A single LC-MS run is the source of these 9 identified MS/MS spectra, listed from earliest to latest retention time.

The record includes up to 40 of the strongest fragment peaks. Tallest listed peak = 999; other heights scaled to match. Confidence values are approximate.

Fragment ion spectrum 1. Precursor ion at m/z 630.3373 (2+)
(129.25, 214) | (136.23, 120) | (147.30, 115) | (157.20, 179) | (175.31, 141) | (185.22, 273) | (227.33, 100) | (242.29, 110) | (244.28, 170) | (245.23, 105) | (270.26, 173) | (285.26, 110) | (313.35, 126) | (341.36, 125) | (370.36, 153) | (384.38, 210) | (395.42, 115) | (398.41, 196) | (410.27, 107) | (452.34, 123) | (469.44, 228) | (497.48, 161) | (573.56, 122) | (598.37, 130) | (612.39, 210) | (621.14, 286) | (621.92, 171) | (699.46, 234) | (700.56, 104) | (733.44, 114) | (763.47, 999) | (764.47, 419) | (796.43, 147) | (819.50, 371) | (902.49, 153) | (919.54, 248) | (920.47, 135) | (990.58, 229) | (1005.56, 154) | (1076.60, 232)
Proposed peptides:
1) VGIAGVPGDTVM(+15.99)K (confidence 0.99)
Molecular formula: C54H94N14O18S
Bonds covered: 6 of 12
Order taken from the database: V1-G2, P7-M12
Fragment assignments: {"147.30": "y1+ +K", "763.47": "y7+", "919.54": "y9+ +GV", "990.58": "y10+ +A", "157.20": "b2+ +VG", "270.26": "b3+ +I", "341.36": "b4+ +A", "398.41": "b5+ +G", "497.48": "b6+ +V", "902.49": "y9-NH3+", "242.29": "a3+", "313.35": "a4+", "370.36": "a5+", "469.44": "a6+", "129.25": "a2+ or y1-H2O+", "764.47": "y7+ M+1", "920.47": "y9+ M+1"}

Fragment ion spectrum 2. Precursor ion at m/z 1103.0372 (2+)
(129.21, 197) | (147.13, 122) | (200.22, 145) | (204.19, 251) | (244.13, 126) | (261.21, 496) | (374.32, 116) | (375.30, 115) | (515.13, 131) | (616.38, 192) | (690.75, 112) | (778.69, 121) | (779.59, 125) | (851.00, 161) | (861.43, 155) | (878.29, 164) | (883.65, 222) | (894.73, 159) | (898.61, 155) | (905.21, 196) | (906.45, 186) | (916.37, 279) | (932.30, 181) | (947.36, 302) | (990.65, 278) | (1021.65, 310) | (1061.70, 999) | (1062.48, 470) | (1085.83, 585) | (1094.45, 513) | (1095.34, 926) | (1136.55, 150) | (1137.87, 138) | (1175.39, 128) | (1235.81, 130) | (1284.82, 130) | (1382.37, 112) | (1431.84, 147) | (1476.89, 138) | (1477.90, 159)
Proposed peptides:
1) AQLGATLNHYNNEYGNAINK (confidence 0.90)
Molecular formula: C95H145N29O32
Bonds covered: 8 of 19
Order taken from the database: A1-Q2, G4-Y10, N11-E13, G15-A17
Fragment assignments: {"147.13": "y1+ +K", "261.21": "y2+ +N", "374.32": "y3+ +I", "616.38": "y6+ +GNA", "779.59": "y7+ +Y", "1136.55": "y10+ +NNE", "947.36": "y17++", "200.22": "b2+ +AQ", "916.37": "b17++", "129.21": "y1-H2O+", "244.13": "y2-NH3+", "1094.45": "p-H2O++"}

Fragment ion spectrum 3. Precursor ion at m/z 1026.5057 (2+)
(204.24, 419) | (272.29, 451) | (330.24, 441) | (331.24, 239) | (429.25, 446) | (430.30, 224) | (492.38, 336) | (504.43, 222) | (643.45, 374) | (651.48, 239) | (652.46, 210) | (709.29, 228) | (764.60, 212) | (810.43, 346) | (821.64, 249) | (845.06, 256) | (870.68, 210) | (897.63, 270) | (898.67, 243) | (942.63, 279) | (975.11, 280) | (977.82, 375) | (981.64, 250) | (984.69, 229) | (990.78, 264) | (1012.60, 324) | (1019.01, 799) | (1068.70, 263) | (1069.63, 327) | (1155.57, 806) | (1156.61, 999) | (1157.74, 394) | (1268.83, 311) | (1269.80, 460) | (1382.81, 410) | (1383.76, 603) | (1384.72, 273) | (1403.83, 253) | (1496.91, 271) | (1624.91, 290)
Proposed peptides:
1) SNQVQLNISSSSVSEGYPR (confidence 0.99)
Molecular formula: C85H138N26O33
Bonds covered: 9 of 18
Order taken from the database: S1-Q3, Q5-L6, S11-E15, G16-Y17, P18-R19
Fragment assignments: {"272.29": "y2+ +PR", "492.38": "y4+ +GY", "981.64": "y9+", "1068.70": "y10+ +S", "1155.57": "y11+ +S", "1268.83": "y12+ +I", "1382.81": "y13+ +N", "330.24": "b3+ +SNQ", "429.25": "b4+ +V", "897.63": "b8+", "984.69": "b9+ +S", "1403.83": "a14+"}

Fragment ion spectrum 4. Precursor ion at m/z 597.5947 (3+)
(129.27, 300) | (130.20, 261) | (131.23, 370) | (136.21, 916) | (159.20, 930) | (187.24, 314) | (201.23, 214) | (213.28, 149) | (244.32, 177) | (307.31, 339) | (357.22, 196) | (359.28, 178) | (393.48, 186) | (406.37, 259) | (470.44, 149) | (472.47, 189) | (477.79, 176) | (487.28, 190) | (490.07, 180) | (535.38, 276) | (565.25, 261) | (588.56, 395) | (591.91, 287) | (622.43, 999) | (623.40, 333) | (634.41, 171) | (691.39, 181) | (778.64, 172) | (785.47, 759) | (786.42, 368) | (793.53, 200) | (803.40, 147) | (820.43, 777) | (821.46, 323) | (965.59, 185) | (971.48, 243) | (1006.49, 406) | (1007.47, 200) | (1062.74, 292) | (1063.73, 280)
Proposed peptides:
1) KDENFGEWYSEVC(+57.02)K (confidence 0.99)
Molecular formula: C79H111N19O27S
Bonds covered: 10 of 13
Order taken from the database: K1-E3, C13-K14
Fragment assignments: {"307.31": "y2+ +C(+57.02)K", "406.37": "y3+ +V", "535.38": "y4+ +E", "622.43": "y5+ +S", "785.47": "y6+ +Y", "393.48": "y6++", "971.48": "y7+ +W", "187.24": "b3++ +KDE", "487.28": "b4+ +N", "634.41": "b5+ +F", "691.39": "b6+ +G", "820.43": "b7+ +E", "1006.49": "b8+ +W", "129.27": "y1-H2O+", "803.40": "b7-NH3+", "244.32": "b2+ or b4++", "591.91": "p-H2O+++", "136.21": "imm(Y)", "159.20": "imm(W)", "623.40": "y5+ M+1", "786.42": "y6+ M+1", "821.46": "b7+ M+1", "1007.47": "b8+ M+1"}

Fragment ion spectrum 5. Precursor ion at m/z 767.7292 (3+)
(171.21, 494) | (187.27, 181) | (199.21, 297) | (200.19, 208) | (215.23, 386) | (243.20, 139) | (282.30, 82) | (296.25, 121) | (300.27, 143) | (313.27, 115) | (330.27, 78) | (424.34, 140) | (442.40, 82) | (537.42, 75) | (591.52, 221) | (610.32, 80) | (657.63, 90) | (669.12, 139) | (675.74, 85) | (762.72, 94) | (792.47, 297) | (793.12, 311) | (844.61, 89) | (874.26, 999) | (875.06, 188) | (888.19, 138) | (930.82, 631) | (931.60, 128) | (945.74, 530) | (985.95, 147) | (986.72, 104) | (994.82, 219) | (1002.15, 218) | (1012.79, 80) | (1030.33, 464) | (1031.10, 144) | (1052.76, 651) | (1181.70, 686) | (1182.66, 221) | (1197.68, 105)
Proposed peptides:
1) EIAQLYGTEVSLEAVEEHRK (confidence 0.90)
Molecular formula: C100H161N27O35
Bonds covered: 6 of 19
Order taken from the database: E1-I2, G7-V10, S11-K20
Fragment assignments: {"1197.68": "y10+", "792.47": "y14++", "874.26": "y15++ +Y", "930.82": "y16++ +L", "994.82": "y17++ +Q", "1030.33": "y18++ +A", "243.20": "b2+ +EI", "442.40": "b4+ +AQ", "296.25": "b3-H2O+", "424.34": "b4-H2O+", "537.42": "b5-H2O+", "215.23": "a2+"}

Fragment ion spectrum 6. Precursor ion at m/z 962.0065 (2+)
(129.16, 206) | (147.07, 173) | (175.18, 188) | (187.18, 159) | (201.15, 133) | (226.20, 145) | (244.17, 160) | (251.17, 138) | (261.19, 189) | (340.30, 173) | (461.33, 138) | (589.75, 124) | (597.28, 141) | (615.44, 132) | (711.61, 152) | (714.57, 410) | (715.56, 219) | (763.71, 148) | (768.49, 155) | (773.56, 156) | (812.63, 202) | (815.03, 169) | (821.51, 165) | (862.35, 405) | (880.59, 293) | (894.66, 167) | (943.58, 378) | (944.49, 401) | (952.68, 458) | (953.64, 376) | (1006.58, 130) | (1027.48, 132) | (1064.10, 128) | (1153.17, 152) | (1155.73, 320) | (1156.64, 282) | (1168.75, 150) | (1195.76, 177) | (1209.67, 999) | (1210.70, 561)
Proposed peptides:
1) SLVSDLIYKENEATVNK (confidence 0.99)
Molecular formula: C84H139N21O30
Bonds covered: 8 of 16
Order taken from the database: S1-L2, S4-D5, Y8-A13, T14-V15
Fragment assignments: {"147.07": "y1+ +K", "261.19": "y2+ +N", "461.33": "y4+ +TV", "1195.76": "y10+", "711.61": "y12++ +LI", "812.63": "y14++ +SD", "862.35": "y15++ +V", "201.15": "b2+ +SL", "615.44": "b6+", "129.16": "y1-H2O+", "244.17": "y2-NH3+", "597.28": "b6-H2O+", "952.68": "p-H2O++"}

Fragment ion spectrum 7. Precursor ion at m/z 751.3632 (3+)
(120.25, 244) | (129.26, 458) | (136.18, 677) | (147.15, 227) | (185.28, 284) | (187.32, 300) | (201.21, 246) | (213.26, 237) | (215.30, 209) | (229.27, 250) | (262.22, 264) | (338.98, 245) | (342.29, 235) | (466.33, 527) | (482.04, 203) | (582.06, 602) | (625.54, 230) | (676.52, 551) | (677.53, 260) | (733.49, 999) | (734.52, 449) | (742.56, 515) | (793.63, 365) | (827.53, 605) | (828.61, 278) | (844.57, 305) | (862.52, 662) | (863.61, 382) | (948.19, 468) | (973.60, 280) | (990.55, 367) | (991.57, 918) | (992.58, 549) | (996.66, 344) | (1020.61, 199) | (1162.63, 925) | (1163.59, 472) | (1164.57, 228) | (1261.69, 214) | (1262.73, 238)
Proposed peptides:
1) LLNHFMAYGDVEEGPLGFDK (confidence 0.99)
Molecular formula: C103H150N24O31S
Bonds covered: 11 of 19
Species: Arabidopsis thaliana
Order taken from the database: L1-F5, M6-A7, G9-D10, P15-L16, G17-F18
Fragment assignments: {"147.15": "y1+ +K", "262.22": "y2+ +D", "466.33": "y4+ +GF", "676.52": "y6+ +PL", "338.98": "y6++", "733.49": "y7+ +G", "862.52": "y8+ +E", "991.57": "y9+ +E", "1262.73": "y12+ +GDV", "625.54": "b5+", "827.53": "b7+ +MA", "990.55": "b8+ +Y", "1162.63": "b10+ +GD", "582.06": "b10++", "1261.69": "b11+ +V", "129.26": "y1-H2O+", "973.60": "b8-NH3+ or y9-H2O+", "120.25": "imm(F)", "136.18": "imm(Y)", "677.53": "y6+ M+1", "734.52": "y7+ M+1", "828.61": "b7+ M+1", "863.61": "y8+ M+1", "992.58": "y9+ M+1", "1163.59": "b10+ M+1"}

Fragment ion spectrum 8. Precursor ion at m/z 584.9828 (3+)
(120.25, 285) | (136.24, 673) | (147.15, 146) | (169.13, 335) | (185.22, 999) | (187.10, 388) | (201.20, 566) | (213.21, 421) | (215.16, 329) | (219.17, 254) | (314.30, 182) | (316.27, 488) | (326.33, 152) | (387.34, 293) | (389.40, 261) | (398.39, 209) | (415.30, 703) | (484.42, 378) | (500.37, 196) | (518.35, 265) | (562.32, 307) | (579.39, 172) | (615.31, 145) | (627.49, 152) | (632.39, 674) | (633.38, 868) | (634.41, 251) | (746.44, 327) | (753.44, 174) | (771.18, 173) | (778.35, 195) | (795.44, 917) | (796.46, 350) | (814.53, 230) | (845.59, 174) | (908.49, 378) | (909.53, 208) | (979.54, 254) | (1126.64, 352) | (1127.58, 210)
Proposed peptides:
1) VLPAFVFALYNENQK (confidence 0.99)
Molecular formula: C84H125N19O22
Bonds covered: 9 of 14
Order taken from the database: V1-L2, P3-V6, N13-Q14
Fragment assignments: {"147.15": "y1+ +K", "389.40": "y3+ +NQ", "518.35": "y4+ +E", "632.39": "y5+ +N", "795.44": "y6+ +Y", "398.39": "y6++", "908.49": "y7+ +L", "979.54": "y8+ +A", "1126.64": "y9+ +F", "771.18": "y13++", "213.21": "b2+ +VL", "627.49": "b6+", "314.30": "b6++", "845.59": "b8+ +FA", "615.31": "y5-NH3+", "778.35": "y6-NH3+", "185.22": "a2+", "500.37": "a5+ or y4-H2O+", "579.39": "p-H2O+++", "120.25": "imm(F)", "136.24": "imm(Y)", "796.46": "y6+ M+1", "909.53": "y7+ M+1", "1127.58": "y9+ M+1"}

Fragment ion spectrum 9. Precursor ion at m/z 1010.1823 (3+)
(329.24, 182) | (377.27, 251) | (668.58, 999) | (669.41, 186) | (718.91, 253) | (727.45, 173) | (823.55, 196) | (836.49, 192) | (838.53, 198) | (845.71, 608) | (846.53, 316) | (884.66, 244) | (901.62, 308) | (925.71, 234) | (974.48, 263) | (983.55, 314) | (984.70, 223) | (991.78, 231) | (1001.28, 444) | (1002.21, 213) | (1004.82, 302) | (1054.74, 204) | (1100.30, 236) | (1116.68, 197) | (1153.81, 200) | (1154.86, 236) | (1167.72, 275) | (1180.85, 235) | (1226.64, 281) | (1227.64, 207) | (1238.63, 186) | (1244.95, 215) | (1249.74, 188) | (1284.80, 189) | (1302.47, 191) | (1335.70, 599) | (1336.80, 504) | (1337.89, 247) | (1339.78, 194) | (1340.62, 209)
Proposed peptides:
1) QAVLDSLIQEELPVGTPGQQSSFNISDR (confidence 0.90)
Molecular formula: C130H210N36O47
Bonds covered: 8 of 27
Order taken from the database: Q1-L7, I8-E11, P13-T16, G18-Q20, S22-I25, S26-R28
Fragment assignments: {"377.27": "y3+ +SDR", "838.53": "y7+", "925.71": "y8+ +S", "1238.63": "y11+ +GQQ", "1335.70": "y12+ +P", "668.58": "y12++", "845.71": "y16++", "727.45": "b7+", "1226.64": "b11+", "1339.78": "b12+ +L", "836.49": "y16-H2O++", "823.55": "b8-NH3+", "718.91": "y13++ or b13++", "1227.64": "b11+ M+1", "1336.80": "y12+ M+1"}

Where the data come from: Taxonomy: Arabidopsis thaliana. Experimental condition: material: seedlings; time: 10 days old. Digest: trypsin. The instrument in this experiment was Orbitrap Fusion. Low-resolution MS/MS; allow 0.5 m/z on fragment masses.